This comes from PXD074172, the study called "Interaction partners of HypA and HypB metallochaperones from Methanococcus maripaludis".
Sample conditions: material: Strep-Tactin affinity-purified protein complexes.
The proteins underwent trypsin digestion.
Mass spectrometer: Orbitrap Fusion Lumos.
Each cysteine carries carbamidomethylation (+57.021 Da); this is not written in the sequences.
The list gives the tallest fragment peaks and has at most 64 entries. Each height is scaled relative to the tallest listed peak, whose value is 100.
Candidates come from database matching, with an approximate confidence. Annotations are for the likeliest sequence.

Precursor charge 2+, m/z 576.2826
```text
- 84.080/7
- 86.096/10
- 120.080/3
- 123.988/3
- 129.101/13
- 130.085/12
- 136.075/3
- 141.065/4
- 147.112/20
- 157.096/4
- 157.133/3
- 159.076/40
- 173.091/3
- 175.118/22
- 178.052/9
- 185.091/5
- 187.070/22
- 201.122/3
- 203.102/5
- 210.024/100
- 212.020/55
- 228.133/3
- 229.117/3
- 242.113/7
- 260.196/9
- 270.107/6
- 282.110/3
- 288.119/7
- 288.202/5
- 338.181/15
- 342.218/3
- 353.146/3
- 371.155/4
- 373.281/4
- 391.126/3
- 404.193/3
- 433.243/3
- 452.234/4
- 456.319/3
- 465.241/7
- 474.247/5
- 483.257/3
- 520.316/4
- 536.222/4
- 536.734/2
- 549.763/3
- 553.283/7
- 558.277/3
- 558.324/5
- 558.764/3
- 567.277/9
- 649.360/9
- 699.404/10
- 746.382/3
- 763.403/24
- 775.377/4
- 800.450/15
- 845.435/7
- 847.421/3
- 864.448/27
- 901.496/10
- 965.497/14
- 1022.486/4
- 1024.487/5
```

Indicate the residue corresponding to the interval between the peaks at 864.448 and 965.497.
The separation is 101.049, consistent with threonine (T) at residue mass 101.048.

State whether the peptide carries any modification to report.
Yes, it has oxidation on M7.

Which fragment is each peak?
- 84.08: imm(K-NH3)
- 86.10: imm(L/I)
- 129.10: y1-H2O
- 130.09: y1-NH3
- 147.11: y1
- 159.08: a2
- 187.07: b2
- 260.20: y2
- 270.11: b3-H2O
- 288.12: b3
- 371.16: b4-H2O
- 373.28: y3
- 391.13: int NEM[Oxidation]
- 456.32: y4-CH4SO
- 474.25: y8-H2O^2
- 483.26: y8^2
- 520.32: y4
- 567.28: precursor-H2O^2
- 649.36: y5
- 699.40: y6-CH4SO
- 746.38: y6-NH3
- 763.40: y6
- 800.45: y7-CH4SO
- 847.42: y7-NH3
- 864.45: y7
- 901.50: y8-CH4SO
- 965.50: y8

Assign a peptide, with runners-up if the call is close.
DATTNEM[Oxidation]LIK, probability 0.99

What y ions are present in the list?
y1, y2, y3, y4, y5, y6, y7 and y8.

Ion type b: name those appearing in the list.
b2 and b3.

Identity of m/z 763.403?
Peak at m/z 763.403, assigned y6: the last 6 residues (NEMLIK), charge 1+.